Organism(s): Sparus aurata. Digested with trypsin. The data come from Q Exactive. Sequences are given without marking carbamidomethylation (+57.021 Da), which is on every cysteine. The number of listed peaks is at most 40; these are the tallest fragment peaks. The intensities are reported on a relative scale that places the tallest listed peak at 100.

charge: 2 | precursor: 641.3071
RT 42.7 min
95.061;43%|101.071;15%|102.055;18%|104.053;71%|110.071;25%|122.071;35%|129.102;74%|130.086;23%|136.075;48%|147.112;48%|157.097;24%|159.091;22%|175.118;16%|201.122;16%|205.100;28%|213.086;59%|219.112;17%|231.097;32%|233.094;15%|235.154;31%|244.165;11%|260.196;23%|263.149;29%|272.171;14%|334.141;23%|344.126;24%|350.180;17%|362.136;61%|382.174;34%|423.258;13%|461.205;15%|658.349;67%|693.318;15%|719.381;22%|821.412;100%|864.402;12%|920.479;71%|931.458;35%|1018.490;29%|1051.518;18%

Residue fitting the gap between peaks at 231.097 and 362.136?
Observed difference: 131.039. Matching residue: methionine (M). Residue mass: 131.040.

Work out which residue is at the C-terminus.
Lysine, symbol K.

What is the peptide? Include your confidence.
[Acetyl]-STMVYPREEK
Match probability: 90%

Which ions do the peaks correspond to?
a(1) at 102.055 | imm M at 104.053 | y(1)-H2O at 129.102 | y(1)-NH3 at 130.086 | imm Y at 136.075 | y(1) at 147.112 | internal TM-CO at 205.100 | b(2)-H2O at 213.086 | b(2) at 231.097 | internal TM at 233.094 | a(3) at 334.141 | b(3)-H2O at 344.126 | b(3) at 362.136 | b(4) at 461.205 | y(5) at 658.349 | y(6) at 821.412 | y(7) at 920.479 | y(8) at 1051.518

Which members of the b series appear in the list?
b2, b3 and b4.

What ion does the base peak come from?
m/z 821.412 is due to y(6), that is, the last 6 residues (YPREEK), charge 1+.

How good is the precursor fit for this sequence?
The error is -5.8 ppm relative to the theoretical m/z of 641.3108.

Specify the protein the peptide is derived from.
Kinesin light chain (klc1b, A0A671W9M0), residues 9 to 18.